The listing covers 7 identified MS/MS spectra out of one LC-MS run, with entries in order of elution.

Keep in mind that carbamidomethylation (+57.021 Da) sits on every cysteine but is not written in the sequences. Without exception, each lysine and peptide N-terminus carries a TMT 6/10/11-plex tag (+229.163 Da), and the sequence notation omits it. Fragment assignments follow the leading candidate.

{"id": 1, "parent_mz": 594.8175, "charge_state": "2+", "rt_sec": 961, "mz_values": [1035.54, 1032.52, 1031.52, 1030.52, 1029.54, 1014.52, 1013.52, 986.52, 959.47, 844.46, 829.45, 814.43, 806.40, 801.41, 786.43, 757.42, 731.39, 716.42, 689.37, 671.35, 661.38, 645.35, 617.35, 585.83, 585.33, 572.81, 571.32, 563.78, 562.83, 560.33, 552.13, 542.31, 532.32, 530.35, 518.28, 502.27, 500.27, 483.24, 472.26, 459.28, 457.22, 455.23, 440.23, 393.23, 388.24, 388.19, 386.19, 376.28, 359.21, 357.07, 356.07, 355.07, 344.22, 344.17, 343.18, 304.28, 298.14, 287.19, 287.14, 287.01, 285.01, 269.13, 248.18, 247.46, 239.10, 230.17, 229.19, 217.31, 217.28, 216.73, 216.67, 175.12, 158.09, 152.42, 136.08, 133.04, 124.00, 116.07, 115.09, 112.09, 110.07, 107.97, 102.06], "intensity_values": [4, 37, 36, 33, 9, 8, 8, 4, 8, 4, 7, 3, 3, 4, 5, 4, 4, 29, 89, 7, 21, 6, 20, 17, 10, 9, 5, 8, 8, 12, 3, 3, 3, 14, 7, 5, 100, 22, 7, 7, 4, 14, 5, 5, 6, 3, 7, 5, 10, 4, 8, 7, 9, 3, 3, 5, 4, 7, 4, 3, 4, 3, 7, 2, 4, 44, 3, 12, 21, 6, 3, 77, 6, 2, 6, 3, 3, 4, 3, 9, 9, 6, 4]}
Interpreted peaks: 175.12 y1, 500.27 y4, 801.41 y7, 287.19 b1, 388.24 b2, 459.28 b3, 560.33 b4, 689.37 b5, 786.43 b6, 1014.52 b8, 158.09 y1-NH3, 386.19 y3-NH3, 483.24 y4-NH3, 542.31 b4-H2O, 671.35 b5-H2O, 661.38 a5, 986.52 a8, 102.06 imm. E, 112.09 imm. R-NH3, 230.17 cleaved tag
Top candidate: GTATEPPMR
Conf.: 0.99
Elemental formula: C47[13C]4H86N13[15N]O16S; Monoisotopic mass: 1187.6171 Da; Precursor error: +2.8 ppm; Backbone bonds with an ion: 7 of 8; Protein's organism: Rattus norvegicus; Observed mass: 1187.620 Da; Residues the ladder does not order: P7-M8

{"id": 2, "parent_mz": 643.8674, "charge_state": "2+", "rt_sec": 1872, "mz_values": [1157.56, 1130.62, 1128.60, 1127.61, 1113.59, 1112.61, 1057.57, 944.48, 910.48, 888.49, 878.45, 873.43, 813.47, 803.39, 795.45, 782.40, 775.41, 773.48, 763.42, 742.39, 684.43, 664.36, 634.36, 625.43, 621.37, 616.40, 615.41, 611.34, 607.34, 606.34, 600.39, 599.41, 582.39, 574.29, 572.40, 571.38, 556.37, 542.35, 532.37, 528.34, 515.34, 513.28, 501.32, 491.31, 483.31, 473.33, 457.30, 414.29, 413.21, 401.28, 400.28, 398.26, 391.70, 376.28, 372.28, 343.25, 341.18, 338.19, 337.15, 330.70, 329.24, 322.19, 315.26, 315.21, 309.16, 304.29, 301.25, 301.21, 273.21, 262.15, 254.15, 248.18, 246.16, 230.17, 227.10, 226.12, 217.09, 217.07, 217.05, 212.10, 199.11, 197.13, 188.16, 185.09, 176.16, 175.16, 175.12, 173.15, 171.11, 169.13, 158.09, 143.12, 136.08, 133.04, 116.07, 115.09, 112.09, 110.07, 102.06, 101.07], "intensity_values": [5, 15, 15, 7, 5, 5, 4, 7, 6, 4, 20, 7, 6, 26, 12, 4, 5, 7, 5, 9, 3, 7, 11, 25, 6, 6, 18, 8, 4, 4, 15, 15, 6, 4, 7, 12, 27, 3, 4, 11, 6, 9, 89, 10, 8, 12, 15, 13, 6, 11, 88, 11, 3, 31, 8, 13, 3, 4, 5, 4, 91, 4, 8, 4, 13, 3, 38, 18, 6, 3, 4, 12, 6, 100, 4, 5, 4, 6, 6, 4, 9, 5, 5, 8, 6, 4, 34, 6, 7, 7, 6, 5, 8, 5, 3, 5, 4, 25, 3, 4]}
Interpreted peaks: 175.12 y1, 944.48 y9, 343.25 b1, 414.29 b2, 542.35 b3, 813.47 b6, 1112.61 b9, 158.09 y1-NH3, 315.26 a1, 101.07 imm. Q, 102.06 imm. E, 112.09 imm. R-NH3, 230.17 cleaved tag
Top candidate: IAQAAELADR
Conf.: 0.90
Elemental formula: C52[13C]4H96N15[15N]O18; Monoisotopic mass: 1285.7193 Da; Precursor error: +0.7 ppm; Backbone bonds with an ion: 5 of 9; Protein's organism: Rattus norvegicus; Observed mass: 1285.720 Da; Residues the ladder does not order: A4-E6, L7-D9

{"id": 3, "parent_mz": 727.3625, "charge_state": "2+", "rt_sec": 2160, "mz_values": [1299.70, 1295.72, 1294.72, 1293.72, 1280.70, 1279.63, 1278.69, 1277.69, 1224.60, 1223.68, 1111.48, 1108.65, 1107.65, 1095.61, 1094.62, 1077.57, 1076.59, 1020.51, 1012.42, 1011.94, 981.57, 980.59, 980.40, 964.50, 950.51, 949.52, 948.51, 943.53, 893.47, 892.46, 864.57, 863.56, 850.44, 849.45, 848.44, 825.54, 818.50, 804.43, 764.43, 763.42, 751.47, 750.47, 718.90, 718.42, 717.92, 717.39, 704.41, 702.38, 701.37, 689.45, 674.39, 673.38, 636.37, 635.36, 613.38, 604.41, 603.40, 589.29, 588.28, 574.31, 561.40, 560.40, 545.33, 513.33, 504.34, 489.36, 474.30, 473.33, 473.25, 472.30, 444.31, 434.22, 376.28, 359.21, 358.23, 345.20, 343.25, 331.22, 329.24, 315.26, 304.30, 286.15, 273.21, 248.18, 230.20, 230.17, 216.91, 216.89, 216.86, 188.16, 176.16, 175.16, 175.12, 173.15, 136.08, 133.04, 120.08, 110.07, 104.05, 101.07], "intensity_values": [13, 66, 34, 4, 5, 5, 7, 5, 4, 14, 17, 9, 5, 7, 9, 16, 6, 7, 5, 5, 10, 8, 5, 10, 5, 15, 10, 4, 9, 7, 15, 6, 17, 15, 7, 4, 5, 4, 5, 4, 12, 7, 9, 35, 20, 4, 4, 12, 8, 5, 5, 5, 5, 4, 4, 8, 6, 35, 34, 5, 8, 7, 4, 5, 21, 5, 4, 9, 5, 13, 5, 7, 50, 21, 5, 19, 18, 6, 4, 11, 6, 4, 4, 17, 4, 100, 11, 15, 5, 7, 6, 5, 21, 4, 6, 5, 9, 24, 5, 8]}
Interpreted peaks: 175.12 y1, 434.22 y3, 1111.48 y9, 343.25 b1, 474.30 b2, 545.33 b3, 673.38 b4, 804.43 b5, 1020.51 b7, 1279.63 b9, 286.15 y2-NH3, 315.26 a1, 101.07 imm. Q, 104.05 imm. M, 230.17 cleaved tag
Top candidate: IMAQMSEMQR
Conf.: 0.90
Elemental formula: C56[13C]4H105N16[15N]O18S3; Monoisotopic mass: 1452.7090 Da; Precursor error: +1.0 ppm; Backbone bonds with an ion: 7 of 9; Observed mass: 1452.710 Da; Residues the ladder does not order: S6-E7, M8-Q9
Probable second peptide in the scan: DQDIFVQK, 2+, precursor 725.92. Ions: 376.28 y1, 473.25 b2, 504.34 y2, 588.28 b3, 603.40 y3, 701.37 b4, 750.47 y4, 848.44 b5, 863.56 y5

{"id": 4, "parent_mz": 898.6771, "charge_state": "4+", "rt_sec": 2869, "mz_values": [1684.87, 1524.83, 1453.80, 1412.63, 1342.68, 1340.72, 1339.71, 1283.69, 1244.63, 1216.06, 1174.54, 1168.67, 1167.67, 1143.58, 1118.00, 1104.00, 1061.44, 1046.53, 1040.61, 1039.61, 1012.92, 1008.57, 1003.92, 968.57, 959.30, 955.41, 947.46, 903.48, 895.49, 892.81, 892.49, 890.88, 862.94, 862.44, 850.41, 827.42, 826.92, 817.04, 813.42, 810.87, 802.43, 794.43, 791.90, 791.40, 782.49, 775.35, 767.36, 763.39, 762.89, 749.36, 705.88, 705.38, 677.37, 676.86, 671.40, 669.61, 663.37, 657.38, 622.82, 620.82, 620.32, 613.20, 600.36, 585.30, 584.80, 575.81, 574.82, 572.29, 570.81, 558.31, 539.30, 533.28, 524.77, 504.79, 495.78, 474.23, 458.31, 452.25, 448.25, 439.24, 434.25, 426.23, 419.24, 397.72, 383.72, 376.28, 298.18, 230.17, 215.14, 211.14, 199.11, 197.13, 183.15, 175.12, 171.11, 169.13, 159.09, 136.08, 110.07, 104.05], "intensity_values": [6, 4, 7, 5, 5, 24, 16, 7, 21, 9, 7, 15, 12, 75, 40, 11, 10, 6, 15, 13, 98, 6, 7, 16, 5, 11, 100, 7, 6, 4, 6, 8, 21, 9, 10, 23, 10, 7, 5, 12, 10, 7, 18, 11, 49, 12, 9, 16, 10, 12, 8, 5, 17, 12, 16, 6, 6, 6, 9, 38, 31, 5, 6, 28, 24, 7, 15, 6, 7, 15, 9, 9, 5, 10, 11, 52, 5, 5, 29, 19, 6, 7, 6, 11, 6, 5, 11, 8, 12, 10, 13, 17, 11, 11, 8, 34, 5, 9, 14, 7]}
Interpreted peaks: 175.12 y1, 419.24 y3, 533.28 y4, 749.36 y6, 850.41 y7, 947.46 y8, 474.23 y8²⁺, 1046.53 y9, 1143.58 y10, 572.29 y10²⁺, 1244.63 y11, 622.82 y11²⁺, 558.31 b4, 802.43 b6, 903.48 b7, 1412.63 b11, 775.35 b12²⁺, 810.87 b13²⁺, 890.88 b14²⁺, 955.41 b15²⁺, 1012.92 b16²⁺, 1061.44 b17²⁺, 1118.00 b18²⁺, 1174.54 b19²⁺, 1003.92 b16-H2O²⁺, 1216.06 b20-H2O²⁺, 169.13 PV-CO internal, 171.11 TP-CO internal, 183.15 PL-CO internal, 197.13 PV internal, 199.11 TP internal, 211.14 PL internal, 215.14 IT internal, 298.18 TPV internal, 104.05 imm. M, 110.07 imm. H, 136.08 imm. Y, 230.17 cleaved tag
Top candidate: AAADLMTYCDAHACEDPLITPVPTSENPFR
Conf.: 0.99
Elemental formula: C152[13C]4H240N39[15N]O51S3; Monoisotopic mass: 3590.6683 Da; Precursor error: +3.1 ppm; Backbone bonds with an ion: 20 of 29; Observed mass: 3590.679 Da; Residues the ladder does not order: A1-D4, L5-M6, Y8-A11, S25-E26, P28-F29
Probable second peptide in the scan: QIEGHTICALGDGAAWPVQGLIR, 3+, precursor 897.82. Ions: 458.31 y4, 600.36 b3, 657.38 b4, 782.49 y7, 794.43 b5, 968.57 y8, 1008.57 b7, 1039.61 y9, 1167.67 y11, 1339.71 y13

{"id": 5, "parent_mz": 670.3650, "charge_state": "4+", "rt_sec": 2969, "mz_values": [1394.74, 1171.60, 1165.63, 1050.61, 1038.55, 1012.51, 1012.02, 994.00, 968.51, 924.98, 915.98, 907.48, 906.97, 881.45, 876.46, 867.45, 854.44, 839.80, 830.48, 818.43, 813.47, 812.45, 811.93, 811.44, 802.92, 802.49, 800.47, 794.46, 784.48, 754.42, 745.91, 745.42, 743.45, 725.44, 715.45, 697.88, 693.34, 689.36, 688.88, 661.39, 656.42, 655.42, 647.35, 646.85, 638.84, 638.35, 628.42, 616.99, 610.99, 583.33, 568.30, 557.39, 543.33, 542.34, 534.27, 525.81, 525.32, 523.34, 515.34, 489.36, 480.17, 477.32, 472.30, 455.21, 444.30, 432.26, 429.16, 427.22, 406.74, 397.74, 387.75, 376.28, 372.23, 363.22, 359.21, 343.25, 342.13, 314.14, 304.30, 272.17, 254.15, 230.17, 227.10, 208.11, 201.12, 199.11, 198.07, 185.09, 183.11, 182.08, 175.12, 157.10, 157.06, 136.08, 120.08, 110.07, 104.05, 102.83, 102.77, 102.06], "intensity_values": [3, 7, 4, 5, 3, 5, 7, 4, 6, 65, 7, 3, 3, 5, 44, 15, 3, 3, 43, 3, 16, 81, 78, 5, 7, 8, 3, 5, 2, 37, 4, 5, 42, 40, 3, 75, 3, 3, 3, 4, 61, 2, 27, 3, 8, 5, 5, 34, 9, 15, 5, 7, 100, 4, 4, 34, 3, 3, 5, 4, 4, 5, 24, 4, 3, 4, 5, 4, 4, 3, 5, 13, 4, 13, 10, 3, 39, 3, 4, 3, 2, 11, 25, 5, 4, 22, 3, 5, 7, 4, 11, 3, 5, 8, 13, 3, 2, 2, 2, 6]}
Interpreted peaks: 175.12 y1, 387.75 y4²⁺, 1050.61 y6, 525.81 y6²⁺, 583.33 y7²⁺, 647.35 y8²⁺, 1394.74 y9, 697.88 y9²⁺, 754.42 y10²⁺, 811.93 y11²⁺, 876.46 y12²⁺, 924.98 y13²⁺, 616.99 y13³⁺, 968.51 y14²⁺, 1012.02 y15²⁺, 359.21 b1, 472.30 b2, 543.33 b3, 656.42 b4, 743.45 b5, 830.48 b6, 1171.60 b9, 638.35 y8-H2O²⁺, 638.84 y8-NH3²⁺, 688.88 y9-H2O²⁺, 689.36 y9-NH3²⁺, 745.42 y10-H2O²⁺, 745.91 y10-NH3²⁺, 802.92 y11-H2O²⁺, 867.45 y12-H2O²⁺, 915.98 y13-H2O²⁺, 725.44 b5-H2O, 444.30 a2, 515.34 a3, 628.42 a4, 715.45 a5, 802.49 a6, 157.10 SP-CO internal, 183.11 LS-H2O internal, 185.09 SP internal, 199.11 PE-CO internal, 201.12 LS internal, 227.10 PE internal, 314.14 SPE internal, 342.13 PED internal, 429.16 SPED internal, 455.21 PEDL internal, 102.06 imm. E, 120.08 imm. F, 230.17 cleaved tag
Top candidate: ELALSSPEDLTQDFEELKR
Conf.: 0.99
Elemental formula: C112[13C]8H194N26[15N]2O40; Monoisotopic mass: 2677.4216 Da; Precursor error: +3.5 ppm; Backbone bonds with an ion: 15 of 18; Observed mass: 2677.431 Da; Residues the ladder does not order: F14-E15, E16-K18

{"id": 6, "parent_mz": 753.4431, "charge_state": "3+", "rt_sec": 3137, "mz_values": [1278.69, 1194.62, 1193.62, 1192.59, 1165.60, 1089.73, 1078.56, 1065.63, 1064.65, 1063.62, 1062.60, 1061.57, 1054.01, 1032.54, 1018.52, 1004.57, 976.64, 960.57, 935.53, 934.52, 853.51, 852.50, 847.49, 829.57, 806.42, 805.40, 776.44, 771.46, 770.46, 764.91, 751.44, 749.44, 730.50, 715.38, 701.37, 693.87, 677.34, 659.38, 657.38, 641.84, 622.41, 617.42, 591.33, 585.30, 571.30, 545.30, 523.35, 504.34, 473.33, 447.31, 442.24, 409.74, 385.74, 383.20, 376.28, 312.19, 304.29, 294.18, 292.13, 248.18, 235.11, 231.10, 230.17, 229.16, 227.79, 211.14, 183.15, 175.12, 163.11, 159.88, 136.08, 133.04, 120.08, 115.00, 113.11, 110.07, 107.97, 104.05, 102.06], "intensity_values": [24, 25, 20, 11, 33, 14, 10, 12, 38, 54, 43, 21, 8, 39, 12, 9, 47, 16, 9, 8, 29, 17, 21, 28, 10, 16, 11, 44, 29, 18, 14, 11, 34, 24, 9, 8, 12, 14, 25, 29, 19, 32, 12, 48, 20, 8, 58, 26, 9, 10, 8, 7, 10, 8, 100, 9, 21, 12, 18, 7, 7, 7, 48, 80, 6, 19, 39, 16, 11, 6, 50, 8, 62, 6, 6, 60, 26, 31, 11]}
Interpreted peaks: 376.28 y1, 504.34 y2, 617.42 y3, 730.50 y4, 829.57 y5, 976.64 y6, 1089.73 y7, 677.34 b4, 805.40 b5, 1032.54 b7, 585.30 b8²⁺, 641.84 b9²⁺, 715.38 b10²⁺, 764.91 b11²⁺, 545.30 b3-NH3, 110.07 imm. H, 120.08 imm. F, 230.17 cleaved tag
Top candidate: FNADQLNHLFVLIQK
Conf.: 0.99
Elemental formula: C100[13C]8H170N24[15N]2O26; Monoisotopic mass: 2257.2989 Da; Precursor error: +3.8 ppm; Backbone bonds with an ion: 10 of 14; Protein's organism: Rattus norvegicus; Observed mass: 2257.307 Da; Residues the ladder does not order: F1-D4, L6-N7

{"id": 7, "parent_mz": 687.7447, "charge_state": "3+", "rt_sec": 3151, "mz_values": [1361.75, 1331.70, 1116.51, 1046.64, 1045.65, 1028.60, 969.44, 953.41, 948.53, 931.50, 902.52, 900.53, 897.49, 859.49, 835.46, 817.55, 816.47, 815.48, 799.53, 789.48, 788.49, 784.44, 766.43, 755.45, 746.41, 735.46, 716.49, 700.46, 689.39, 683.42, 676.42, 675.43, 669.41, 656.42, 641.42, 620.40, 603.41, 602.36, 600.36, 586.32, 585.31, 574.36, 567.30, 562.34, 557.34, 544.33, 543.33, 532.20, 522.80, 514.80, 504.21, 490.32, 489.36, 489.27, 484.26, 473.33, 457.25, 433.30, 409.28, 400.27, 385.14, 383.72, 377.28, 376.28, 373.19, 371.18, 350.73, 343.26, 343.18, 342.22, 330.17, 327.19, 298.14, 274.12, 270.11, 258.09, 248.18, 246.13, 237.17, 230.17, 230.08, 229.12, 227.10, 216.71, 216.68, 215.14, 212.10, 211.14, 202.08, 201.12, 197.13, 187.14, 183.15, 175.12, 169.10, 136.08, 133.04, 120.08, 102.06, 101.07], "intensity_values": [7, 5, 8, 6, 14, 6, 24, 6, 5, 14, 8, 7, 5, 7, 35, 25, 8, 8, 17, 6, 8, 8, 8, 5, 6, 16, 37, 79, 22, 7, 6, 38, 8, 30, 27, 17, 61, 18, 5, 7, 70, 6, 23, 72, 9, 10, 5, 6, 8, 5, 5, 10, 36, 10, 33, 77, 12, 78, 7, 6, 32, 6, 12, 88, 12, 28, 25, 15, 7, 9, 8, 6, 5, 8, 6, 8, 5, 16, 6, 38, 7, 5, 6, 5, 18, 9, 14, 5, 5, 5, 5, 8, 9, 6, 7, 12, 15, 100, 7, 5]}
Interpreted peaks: 376.28 y1, 489.36 y2, 700.46 y4, 350.73 y4²⁺, 815.48 y5, 902.52 y6, 343.26 b1, 490.32 b2, 603.41 b3, 716.49 b4, 817.55 b5, 1045.65 b7, 1361.75 b10, 683.42 y4-NH3, 342.22 y4-NH3²⁺, 799.53 b5-H2O, 120.08 imm. F, 230.17 cleaved tag
Top candidate: IFLITLDNSDPNLK
Conf.: 0.90
Elemental formula: C89[13C]8H159N19[15N]2O27; Monoisotopic mass: 2060.1923 Da; Precursor error: +9.7 ppm; Backbone bonds with an ion: 11 of 13; Protein's organism: Rattus norvegicus; Observed mass: 2060.212 Da; Residues the ladder does not order: L6-D7, P11-N12

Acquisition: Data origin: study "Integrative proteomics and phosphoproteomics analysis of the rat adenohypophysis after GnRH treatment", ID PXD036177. Source species: Rattus norvegicus. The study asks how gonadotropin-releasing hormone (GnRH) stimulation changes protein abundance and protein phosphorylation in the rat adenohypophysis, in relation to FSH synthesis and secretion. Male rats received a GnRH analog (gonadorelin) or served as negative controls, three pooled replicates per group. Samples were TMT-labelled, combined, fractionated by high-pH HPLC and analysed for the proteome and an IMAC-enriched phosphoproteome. Conditions of this sample: material: adenohypophysis; multiplexed conditions: negative control and GnRH (gonadorelin) treated. Enzyme: trypsin. Instrument used: Q Exactive HF. Fragmentation used: HCD.